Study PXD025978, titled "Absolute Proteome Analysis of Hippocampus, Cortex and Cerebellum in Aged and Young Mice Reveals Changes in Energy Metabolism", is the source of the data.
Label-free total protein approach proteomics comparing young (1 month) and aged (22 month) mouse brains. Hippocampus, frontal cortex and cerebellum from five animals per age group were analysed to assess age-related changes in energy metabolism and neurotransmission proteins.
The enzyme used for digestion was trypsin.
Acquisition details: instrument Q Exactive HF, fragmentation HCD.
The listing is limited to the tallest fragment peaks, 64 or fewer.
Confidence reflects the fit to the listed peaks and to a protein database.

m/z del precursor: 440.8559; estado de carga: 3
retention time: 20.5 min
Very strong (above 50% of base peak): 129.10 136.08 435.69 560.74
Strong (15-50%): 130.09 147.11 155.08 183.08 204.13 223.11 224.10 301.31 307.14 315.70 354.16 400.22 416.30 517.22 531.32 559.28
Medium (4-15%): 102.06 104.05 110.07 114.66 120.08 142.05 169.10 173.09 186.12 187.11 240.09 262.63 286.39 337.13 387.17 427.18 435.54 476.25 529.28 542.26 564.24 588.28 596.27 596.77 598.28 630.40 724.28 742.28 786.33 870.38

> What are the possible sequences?
EASYYRDECGK (99%)

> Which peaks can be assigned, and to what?
147.11: y1 | 204.13: y2 | 307.14: y3 | 354.16: y6++ | 870.38: y7 | 435.69: y7++ | 517.22: y8++ | 560.74: y9++ | 129.10: y1-H2O | 130.09: y1-NH3 | 186.12: y2-H2O | 187.11: y2-NH3 | 427.18: y7-NH3++ | 183.08: b2-H2O | 102.06: a1 | 173.09: a2 | 564.24: YRDE internal | 136.08: immonium Y

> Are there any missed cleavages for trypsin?
Cleavage did not occur after R6; the total is 1.

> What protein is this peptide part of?
ERC protein 2 (Erc2, Q6PH08), residues 711 to 721.

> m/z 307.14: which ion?
m/z 307.14 is due to y3, that is, the last 3 residues (CGK), charge 1+.